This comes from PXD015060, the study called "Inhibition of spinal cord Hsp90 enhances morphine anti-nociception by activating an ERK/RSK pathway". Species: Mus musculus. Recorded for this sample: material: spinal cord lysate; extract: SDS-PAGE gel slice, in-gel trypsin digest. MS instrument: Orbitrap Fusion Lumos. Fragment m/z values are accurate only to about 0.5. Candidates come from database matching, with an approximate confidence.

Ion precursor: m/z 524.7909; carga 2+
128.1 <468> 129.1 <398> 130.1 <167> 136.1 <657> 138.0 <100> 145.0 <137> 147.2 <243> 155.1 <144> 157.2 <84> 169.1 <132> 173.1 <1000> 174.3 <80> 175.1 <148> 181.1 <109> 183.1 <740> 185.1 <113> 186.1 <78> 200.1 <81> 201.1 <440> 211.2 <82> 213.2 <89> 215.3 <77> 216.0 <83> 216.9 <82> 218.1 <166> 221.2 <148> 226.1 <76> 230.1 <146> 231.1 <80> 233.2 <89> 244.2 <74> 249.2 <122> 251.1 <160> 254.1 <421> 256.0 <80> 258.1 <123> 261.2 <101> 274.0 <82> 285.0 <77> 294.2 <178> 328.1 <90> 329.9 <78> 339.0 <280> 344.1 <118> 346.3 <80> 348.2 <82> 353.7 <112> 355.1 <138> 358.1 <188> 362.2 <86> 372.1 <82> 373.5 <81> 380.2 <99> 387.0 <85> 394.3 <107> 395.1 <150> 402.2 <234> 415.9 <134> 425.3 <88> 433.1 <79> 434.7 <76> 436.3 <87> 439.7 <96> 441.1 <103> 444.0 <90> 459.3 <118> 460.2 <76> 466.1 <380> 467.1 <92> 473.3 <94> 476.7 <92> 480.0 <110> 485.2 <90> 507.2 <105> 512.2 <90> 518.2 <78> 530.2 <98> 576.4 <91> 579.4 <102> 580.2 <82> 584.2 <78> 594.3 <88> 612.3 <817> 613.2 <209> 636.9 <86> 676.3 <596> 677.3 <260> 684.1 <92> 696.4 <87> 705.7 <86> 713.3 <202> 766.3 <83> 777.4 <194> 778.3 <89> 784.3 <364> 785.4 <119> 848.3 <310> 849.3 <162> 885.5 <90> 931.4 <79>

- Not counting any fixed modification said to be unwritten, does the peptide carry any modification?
  Yes, report oxidation on M7.

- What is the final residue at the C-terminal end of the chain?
  Lysine [K].

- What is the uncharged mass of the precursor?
  A neutral mass of 1047.567 Da follows from (m/z − 1.00728) × 2.

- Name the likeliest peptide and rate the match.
  VTATPLM(ox)TAK [0.99]

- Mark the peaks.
  147.2: y(1)
173.1: a(2)
183.1: b(2)-H2O
201.1: b(2)
218.1: y(2)
244.2: a(3)
254.1: b(3)-H2O
355.1: b(4)-H2O
466.1: y(4)
467.1: y(4) M+1
676.3: y(6)
677.3: y(6) M+1
777.4: y(7)
778.3: y(7) M+1
848.3: y(8)
849.3: y(8) M+1
931.4: y(9)-H2O